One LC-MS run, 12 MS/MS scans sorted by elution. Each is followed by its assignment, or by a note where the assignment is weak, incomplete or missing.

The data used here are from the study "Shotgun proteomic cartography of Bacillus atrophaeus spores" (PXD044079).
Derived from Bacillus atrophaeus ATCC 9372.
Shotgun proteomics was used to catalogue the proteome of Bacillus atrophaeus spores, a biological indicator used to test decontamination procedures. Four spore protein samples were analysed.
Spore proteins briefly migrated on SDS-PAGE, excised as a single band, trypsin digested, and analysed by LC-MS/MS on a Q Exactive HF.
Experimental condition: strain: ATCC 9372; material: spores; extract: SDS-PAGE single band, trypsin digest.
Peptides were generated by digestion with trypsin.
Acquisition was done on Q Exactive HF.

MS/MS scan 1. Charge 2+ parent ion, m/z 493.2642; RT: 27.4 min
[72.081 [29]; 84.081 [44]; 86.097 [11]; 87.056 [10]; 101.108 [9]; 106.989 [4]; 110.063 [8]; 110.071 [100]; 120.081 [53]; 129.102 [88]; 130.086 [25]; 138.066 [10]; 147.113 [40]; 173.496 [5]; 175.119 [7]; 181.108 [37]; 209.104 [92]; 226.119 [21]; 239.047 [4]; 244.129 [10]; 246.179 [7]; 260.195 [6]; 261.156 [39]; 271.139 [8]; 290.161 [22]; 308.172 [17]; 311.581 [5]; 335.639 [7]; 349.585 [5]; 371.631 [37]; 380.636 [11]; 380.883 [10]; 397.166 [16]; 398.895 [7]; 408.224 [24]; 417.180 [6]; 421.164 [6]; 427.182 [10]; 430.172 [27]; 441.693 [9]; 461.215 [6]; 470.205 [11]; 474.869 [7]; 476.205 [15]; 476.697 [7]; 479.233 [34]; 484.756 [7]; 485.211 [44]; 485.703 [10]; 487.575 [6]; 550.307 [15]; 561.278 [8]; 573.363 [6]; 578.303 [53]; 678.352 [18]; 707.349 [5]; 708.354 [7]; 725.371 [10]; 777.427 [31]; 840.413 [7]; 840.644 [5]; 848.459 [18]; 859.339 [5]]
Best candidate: HAVGNVFNK
Probability: 0.99
Calculated monoisotopic mass: 984.5141 Da | Error: -0.3 ppm | Explained intensity: 70% | Observed mass: 984.514 Da
Fragment matches:
mz,ion
147.113,y1
261.156,y2
408.224,y3
678.352,y6
777.427,y7
848.459,y8
209.104,b2
308.172,b3
479.233,b5
578.303,b6
725.371,b7
129.102,y1-H2O
130.086,y1-NH3
244.129,y2-NH3
290.161,b3-H2O
561.278,b6-NH3
708.354,b7-NH3
181.108,a2
550.307,a6
484.756,precursor-NH3^2
271.139,int(VGN)
72.081,immonium V
84.081,immonium K-NH3
87.056,immonium N
101.108,immonium K
110.071,immonium H
120.081,immonium F

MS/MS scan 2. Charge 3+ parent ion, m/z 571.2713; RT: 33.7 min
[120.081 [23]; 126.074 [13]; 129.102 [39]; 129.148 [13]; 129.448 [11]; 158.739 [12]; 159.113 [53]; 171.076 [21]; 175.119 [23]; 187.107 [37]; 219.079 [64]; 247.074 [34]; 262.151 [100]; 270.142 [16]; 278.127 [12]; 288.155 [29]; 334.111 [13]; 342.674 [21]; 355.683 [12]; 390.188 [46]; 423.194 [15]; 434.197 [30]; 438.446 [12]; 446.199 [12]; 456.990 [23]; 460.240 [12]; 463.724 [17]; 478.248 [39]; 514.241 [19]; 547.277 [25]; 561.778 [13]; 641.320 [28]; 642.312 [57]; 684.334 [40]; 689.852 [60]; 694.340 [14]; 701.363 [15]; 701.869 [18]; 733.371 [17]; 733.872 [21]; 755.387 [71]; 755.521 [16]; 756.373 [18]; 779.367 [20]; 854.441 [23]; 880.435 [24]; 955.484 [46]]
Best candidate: DMSPSSVKVM[Oxidation]DTDRK
Probability: 0.90
Calculated monoisotopic mass: 1710.7917 Da | Error: +0.2 ppm | Explained intensity: 24% | Observed mass: 1710.792 Da
Fragment matches:
mz,ion
880.435,y7
641.320,y11^2
689.852,y12^2
460.240,y12^3
733.371,y13^2
247.074,b2
334.111,b3
129.102,y1-H2O
219.079,a2
733.872,y13^2 M+1

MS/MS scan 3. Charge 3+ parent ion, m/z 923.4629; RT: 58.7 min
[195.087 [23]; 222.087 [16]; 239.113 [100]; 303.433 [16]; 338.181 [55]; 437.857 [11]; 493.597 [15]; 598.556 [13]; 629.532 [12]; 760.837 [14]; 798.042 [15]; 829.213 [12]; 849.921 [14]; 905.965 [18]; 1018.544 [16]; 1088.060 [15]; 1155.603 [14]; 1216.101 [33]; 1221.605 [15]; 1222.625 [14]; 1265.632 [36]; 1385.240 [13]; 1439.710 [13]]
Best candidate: THVEQSYLIEEGVQHNKDNSVTIK
Probability: 0.60
Next best: something else (0.40)
Observed mass: 2767.367 Da
Fragment matches:
mz,ion
1018.544,y9
1155.603,y10
905.965,y16^2
1216.101,y21^2
1265.632,y22^2
239.113,b2
338.181,b3

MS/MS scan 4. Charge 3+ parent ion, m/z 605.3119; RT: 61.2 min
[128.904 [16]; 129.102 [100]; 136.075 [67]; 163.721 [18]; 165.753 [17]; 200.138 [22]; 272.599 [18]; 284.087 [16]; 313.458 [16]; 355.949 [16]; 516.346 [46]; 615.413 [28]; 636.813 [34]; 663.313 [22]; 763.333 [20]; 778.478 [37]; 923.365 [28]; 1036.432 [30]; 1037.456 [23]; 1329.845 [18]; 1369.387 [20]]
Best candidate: TNFREDC[Carbamidomethyl]LYVGIAKK
Probability: 0.90
Calculated monoisotopic mass: 1812.9193 Da | Error: -3.0 ppm | Explained intensity: 62% | Observed mass: 1812.914 Da
Fragment matches:
mz,ion
516.346,y5
615.413,y6
778.478,y7
763.333,b6
923.365,b7
1036.432,b8
129.102,y1-H2O
200.138,int(AK)
136.075,immonium Y

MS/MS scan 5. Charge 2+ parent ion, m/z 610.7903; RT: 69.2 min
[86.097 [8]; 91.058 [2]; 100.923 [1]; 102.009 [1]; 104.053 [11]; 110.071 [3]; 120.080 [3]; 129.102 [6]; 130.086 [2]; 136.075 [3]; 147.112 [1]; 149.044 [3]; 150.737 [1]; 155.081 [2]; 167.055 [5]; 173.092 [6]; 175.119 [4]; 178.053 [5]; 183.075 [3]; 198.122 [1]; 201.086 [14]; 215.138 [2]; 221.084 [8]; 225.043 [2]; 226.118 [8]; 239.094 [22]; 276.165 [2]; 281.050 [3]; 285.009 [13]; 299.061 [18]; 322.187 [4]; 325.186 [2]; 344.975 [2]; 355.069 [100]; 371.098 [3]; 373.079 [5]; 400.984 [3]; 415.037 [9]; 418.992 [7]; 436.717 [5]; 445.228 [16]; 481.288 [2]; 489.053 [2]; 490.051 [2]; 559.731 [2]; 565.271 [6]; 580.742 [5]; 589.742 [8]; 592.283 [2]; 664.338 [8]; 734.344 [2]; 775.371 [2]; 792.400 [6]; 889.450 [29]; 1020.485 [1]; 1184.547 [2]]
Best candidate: EAMPQVNEFR
Probability: 0.99
Calculated monoisotopic mass: 1219.5656 Da | Error: +0.4 ppm | Explained intensity: 30% | Observed mass: 1219.566 Da
Fragment matches:
mz,ion
175.119,y1
322.187,y2
565.271,y4
664.338,y5
792.400,y6
889.450,y7
445.228,y7^2
1020.485,y8
201.086,b2
775.371,y6-NH3
436.717,y7-NH3^2
183.075,b2-H2O
173.092,a2
325.186,int(PQV)
104.053,immonium M
120.080,immonium F

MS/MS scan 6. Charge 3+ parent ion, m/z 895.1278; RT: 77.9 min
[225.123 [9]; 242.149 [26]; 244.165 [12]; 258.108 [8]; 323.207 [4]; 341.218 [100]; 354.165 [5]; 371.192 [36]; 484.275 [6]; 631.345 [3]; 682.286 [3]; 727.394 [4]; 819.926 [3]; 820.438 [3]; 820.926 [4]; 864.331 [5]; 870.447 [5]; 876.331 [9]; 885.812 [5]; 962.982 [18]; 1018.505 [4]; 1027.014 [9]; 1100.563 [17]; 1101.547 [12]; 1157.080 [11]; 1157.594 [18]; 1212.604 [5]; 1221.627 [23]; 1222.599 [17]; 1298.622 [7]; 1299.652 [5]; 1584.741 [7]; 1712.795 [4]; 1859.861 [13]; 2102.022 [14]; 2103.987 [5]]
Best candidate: IQEIFQGQTPSRNNETLAVTDPPK
Probability: 0.90
Calculated monoisotopic mass: 2682.3613 Da | Error: +0.1 ppm | Explained intensity: 70% | Observed mass: 2682.362 Da
Fragment matches:
mz,ion
244.165,y2
341.218,y3
727.394,y7
819.926,y15^2
870.447,y16^2
962.982,y18^2
1027.014,y19^2
1100.563,y20^2
1157.080,y21^2
1221.627,y22^2
242.149,b2
371.192,b3
484.275,b4
631.345,b5
323.207,y3-H2O
1018.505,y19-NH3^2
225.123,b2-NH3
354.165,b3-NH3
1212.604,b11-NH3
258.108,int(QE)

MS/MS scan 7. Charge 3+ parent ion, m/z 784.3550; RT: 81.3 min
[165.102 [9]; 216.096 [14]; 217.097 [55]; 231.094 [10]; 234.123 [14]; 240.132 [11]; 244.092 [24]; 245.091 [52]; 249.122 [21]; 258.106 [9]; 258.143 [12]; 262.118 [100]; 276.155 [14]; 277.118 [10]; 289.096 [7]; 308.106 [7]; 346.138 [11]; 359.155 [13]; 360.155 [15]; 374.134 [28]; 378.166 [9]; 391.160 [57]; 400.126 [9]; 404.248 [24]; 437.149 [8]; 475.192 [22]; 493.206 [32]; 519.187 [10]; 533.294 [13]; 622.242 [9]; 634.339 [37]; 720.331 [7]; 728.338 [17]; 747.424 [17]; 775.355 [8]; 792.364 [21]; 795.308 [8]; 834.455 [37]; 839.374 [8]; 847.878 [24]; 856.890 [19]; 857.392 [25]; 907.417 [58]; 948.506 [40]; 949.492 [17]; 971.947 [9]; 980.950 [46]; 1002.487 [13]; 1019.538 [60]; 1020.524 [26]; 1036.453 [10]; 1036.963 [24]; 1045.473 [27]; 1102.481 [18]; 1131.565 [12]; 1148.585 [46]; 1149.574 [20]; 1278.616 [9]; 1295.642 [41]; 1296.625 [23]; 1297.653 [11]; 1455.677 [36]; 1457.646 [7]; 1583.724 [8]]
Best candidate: FNEFTEQC[Carbamidomethyl]FEANSLTEKEK
Probability: 0.99
Calculated monoisotopic mass: 2350.0423 Da | Error: +0.4 ppm | Explained intensity: 78% | Observed mass: 2350.043 Da
Fragment matches:
mz,ion
276.155,y2
404.248,y3
533.294,y4
634.339,y5
747.424,y6
834.455,y7
948.506,y8
1019.538,y9
1148.585,y10
1295.642,y11
1455.677,y12
728.338,y12^2
1583.724,y13
792.364,y13^2
856.890,y14^2
907.417,y15^2
980.950,y16^2
1045.473,y17^2
1102.481,y18^2
262.118,b2
391.160,b3
258.143,y2-H2O
1131.565,y10-NH3
1278.616,y11-NH3
847.878,y14-H2O^2
971.947,y16-H2O^2
1036.453,y17-H2O^2
1036.963,y17-NH3^2
245.091,b2-NH3
374.134,b3-NH3
622.242,b5-NH3
234.123,a2
216.096,int(NE-CO)
244.092,int(NE)
249.122,int(FT)
258.106,int(EQ)
277.118,int(EF)
289.096,int(QC[Carbamidomethyl])
308.106,int(C[Carbamidomethyl]F)
359.155,int(TEQ)
360.155,int(EFT-H2O)
378.166,int(EFT)
437.149,int(C[Carbamidomethyl]FE)
519.187,int(TEQC[Carbamidomethyl])
857.392,y14^2 M+1

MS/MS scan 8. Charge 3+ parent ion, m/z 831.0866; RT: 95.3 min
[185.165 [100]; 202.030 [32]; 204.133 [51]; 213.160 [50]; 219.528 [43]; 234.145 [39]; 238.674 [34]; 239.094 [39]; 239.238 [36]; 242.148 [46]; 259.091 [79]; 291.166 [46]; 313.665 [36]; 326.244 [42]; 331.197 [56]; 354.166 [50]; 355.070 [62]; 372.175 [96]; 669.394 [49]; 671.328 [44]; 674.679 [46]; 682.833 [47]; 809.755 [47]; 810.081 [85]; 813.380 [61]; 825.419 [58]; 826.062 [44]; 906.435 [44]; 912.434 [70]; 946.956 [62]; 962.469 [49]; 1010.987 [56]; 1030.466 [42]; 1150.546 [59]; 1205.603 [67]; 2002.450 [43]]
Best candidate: EELVKEGLNESITHVDFM[Oxidation]IGSK
Probability: 0.90
Calculated monoisotopic mass: 2490.2312 Da | Error: +2.7 ppm | Explained intensity: 38% | Observed mass: 2490.238 Da
Fragment matches:
mz,ion
234.145,y2
291.166,y3
813.380,y7
912.434,y8
1150.546,y10
946.956,y17^2
1010.987,y18^2
259.091,b2
372.175,b3
354.166,b3-H2O
962.469,b17-NH3^2
825.419,precursor-NH3^3

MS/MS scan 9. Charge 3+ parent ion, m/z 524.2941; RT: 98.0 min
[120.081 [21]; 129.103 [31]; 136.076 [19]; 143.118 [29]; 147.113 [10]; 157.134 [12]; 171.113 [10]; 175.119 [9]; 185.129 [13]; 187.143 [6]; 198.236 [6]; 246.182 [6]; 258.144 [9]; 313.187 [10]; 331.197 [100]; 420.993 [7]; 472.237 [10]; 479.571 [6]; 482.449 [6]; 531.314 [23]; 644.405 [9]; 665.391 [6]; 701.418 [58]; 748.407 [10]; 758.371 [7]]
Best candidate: IAESAVEGIGLSIPSK
Probability: 0.90
Calculated monoisotopic mass: 1569.8614 Da | Error: -0.6 ppm | Explained intensity: 75% | Observed mass: 1569.860 Da
Fragment matches:
mz,ion
147.113,y1
331.197,y3
531.314,y5
644.405,y6
701.418,y7
185.129,b2
472.237,b5
129.103,y1-H2O
313.187,y3-H2O
157.134,a2
143.118,int(AV-CO)
171.113,int(AV)
258.144,int(SAV)

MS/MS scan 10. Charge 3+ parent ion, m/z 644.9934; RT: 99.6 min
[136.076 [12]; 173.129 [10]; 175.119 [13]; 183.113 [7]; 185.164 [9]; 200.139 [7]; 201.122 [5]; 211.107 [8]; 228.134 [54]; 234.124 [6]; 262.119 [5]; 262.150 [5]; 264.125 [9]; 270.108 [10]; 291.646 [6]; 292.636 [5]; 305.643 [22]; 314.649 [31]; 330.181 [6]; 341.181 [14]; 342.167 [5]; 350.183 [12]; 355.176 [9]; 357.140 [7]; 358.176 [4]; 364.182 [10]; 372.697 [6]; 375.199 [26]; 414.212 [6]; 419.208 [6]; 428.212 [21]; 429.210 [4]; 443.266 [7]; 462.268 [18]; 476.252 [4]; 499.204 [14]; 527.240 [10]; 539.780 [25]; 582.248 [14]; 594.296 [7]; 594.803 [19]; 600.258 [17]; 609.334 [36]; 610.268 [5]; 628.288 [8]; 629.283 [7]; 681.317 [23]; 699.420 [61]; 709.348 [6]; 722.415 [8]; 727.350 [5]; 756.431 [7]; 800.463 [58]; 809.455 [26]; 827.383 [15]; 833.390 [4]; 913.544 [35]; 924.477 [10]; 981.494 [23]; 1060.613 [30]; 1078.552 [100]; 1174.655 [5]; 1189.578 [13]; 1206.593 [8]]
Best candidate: LQAEGIDGELYIAGDGVGR
Probability: 0.60
Next best: something else (0.40)
Observed mass: 1931.958 Da
Fragment matches:
mz,ion
175.119,y1
372.697,y8^2
1206.593,y12
727.350,b7
364.182,y8-NH3^2
594.803,y12-H2O^2
709.348,b7-H2O
136.076,immonium Y

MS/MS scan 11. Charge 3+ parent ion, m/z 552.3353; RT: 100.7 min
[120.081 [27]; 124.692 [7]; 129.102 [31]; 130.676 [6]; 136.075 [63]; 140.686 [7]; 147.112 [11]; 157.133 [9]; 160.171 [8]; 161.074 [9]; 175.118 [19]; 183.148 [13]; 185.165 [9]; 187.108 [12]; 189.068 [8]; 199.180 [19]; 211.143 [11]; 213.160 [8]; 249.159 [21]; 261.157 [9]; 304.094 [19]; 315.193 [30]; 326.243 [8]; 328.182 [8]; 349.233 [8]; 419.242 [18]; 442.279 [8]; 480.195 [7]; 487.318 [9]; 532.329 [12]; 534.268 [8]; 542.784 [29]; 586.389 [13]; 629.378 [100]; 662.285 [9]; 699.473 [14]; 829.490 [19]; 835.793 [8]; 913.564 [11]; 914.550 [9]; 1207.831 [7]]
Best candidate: ILKEQITSLPLIMR
Probability: 0.90
Calculated monoisotopic mass: 1653.9851 Da | Error: -0.7 ppm | Explained intensity: 33% | Observed mass: 1653.984 Da
Fragment matches:
mz,ion
175.118,y1
419.242,y3
532.329,y4
629.378,y5
315.193,y5^2
829.490,y7
199.180,a2

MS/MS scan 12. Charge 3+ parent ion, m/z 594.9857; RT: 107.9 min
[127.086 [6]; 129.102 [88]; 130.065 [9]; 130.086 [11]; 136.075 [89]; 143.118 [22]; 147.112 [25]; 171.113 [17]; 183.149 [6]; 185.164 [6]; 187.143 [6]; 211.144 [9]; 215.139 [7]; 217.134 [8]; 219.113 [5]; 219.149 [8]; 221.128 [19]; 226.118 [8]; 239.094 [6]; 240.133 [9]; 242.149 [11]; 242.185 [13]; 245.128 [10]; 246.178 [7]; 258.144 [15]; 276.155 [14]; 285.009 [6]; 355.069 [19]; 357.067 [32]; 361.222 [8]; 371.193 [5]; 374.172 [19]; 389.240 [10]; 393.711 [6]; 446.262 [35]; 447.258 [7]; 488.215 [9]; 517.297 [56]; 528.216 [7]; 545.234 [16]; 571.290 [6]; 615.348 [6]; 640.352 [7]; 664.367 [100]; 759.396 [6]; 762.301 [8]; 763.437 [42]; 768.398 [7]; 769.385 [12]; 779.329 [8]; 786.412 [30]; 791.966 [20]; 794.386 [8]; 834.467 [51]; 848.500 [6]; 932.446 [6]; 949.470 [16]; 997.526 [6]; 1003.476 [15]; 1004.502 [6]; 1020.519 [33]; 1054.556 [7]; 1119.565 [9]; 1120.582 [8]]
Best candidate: KLPFENGYAVFAGLEK
Probability: 0.99
Calculated monoisotopic mass: 1781.9352 Da | Error: +0.0 ppm | Explained intensity: 77% | Observed mass: 1781.935 Da
Fragment matches:
mz,ion
147.112,y1
276.155,y2
389.240,y3
446.262,y4
517.297,y5
664.367,y6
763.437,y7
834.467,y8
997.526,y9
1054.556,y10
242.185,b2
615.348,b5
786.412,b7
393.711,b7^2
949.470,b8
1020.519,b9
1119.565,b10
129.102,y1-H2O
130.086,y1-NH3
258.144,y2-H2O
768.398,b7-H2O
769.385,b7-NH3
932.446,b8-NH3
1003.476,b9-NH3
143.118,int(AV-CO)
171.113,int(AV)
183.149,int(LP-CO)
211.144,int(LP)
217.134,int(PF-CO)
219.113,int(FA)
242.149,int(AGL)
245.128,int(PF)
371.193,int(AGLE)
374.172,int(PFE)
488.215,int(PFEN)
545.234,int(PFENG)
136.075,immonium Y